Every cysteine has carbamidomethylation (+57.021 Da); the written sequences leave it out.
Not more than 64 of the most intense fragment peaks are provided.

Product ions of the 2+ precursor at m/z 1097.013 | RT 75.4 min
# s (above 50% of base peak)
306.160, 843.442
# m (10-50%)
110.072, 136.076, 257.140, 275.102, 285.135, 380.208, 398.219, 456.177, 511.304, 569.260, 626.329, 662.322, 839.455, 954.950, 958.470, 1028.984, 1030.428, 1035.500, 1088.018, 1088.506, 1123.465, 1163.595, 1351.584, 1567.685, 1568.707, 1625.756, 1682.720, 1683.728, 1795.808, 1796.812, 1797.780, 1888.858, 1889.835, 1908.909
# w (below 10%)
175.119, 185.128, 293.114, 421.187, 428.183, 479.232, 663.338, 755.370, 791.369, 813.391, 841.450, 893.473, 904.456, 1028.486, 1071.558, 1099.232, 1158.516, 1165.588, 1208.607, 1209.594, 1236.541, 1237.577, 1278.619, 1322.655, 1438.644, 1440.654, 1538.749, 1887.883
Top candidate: HFILDECDKMLEQLDMR, 0.99
Formula: C93H149N25O30S3; Calculated mass: 2192.0064 Da; Intensity explained: 52%; Source protein: Spliceosome RNA helicase DDX39B (DDX39B, Q13838); Protein positions: 192-208; Order taken from the database: Q13-L14
Labelled peaks: 306.160 [y2] | 285.135 [b2] | 110.072 [imm. H] | 398.219 [b3] | 380.208 [b3-H2O] | 1088.506 [precursor-NH3^2] | 257.140 [a2] | 626.329 [b5] | 1163.595 [y9] | 511.304 [b4] | 662.322 [y5] | 1796.812 [y14+i] | 1028.984 [y16^2+i] | 1683.728 [y13+i] | 1567.685 [y12] | 954.950 [y15^2] | 1908.909 [y15] | 1035.500 [y8] | 1030.428 [b8] | 1088.018 [precursor-H2O^2] | 1682.720 [y13] | 1795.808 [y14] | 791.369 [y6] | 1887.883 [b15] | 175.119 [y1] | 1028.486 [y16^2] | 904.456 [y7] | 1158.516 [b9] | 421.187 [y3] | 755.370 [b6] | 1278.619 [y10] | 1438.644 [y11]

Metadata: The sample was sourced from Homo sapiens. Experimental condition: extract: whole proteome; method: triplex SILAC (light/medium/heavy), basic reversed-phase fractionation, Q Exactive; silac mix: light DMSO, medium lenalidomide 1 uM, heavy lenalidomide 10 uM; fraction: 09. The peptides result from digestion with trypsin. The technique used to fragment the peptides was HCD.